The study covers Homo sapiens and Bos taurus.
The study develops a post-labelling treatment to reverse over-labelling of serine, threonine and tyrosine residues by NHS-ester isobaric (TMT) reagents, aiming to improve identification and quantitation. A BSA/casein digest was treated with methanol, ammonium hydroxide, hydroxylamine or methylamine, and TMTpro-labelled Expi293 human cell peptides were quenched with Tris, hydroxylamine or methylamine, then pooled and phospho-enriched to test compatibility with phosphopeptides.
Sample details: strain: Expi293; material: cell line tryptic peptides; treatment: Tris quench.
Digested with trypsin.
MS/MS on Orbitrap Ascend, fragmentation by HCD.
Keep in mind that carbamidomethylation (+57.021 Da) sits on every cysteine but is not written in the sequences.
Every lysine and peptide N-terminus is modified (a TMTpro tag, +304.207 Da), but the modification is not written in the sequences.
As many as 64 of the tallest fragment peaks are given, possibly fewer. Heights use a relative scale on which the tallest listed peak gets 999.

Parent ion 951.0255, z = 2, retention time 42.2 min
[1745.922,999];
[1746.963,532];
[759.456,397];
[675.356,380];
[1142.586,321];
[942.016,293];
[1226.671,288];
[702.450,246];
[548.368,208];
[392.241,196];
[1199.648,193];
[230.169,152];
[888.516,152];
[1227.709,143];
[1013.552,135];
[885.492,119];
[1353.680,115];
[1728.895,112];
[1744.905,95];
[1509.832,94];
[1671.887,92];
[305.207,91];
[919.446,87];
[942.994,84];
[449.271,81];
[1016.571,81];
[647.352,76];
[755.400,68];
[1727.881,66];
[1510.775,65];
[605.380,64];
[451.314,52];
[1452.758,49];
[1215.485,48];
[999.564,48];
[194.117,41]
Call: SGPEPLQEGPGPK [very high]
Modified residues: only the fixed ones
Molecular formula: C72[13C]14H139N17[15N]4O26
Mass error: -9.8 ppm
Backbone bonds with an ion: 10 of 12
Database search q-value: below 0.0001
Protein's organism: Homo sapiens
Neutral mass: 1900.036 Da
Residues the ladder does not order: P3-E4, P5-L6
Annotated peaks:
m/z 392.241: b1
m/z 449.271: b2
m/z 451.314: y1
m/z 548.368: y2
m/z 605.380: y3
m/z 675.356: b4
m/z 702.450: y4
m/z 755.400: y12^2
m/z 759.456: y5
m/z 885.492: b6
m/z 888.516: y6
m/z 942.016: precursor-H2O^2
m/z 1013.552: b7
m/z 1016.571: y7
m/z 1142.586: b8
m/z 1226.671: y9
m/z 1353.680: b11
m/z 1509.832: y12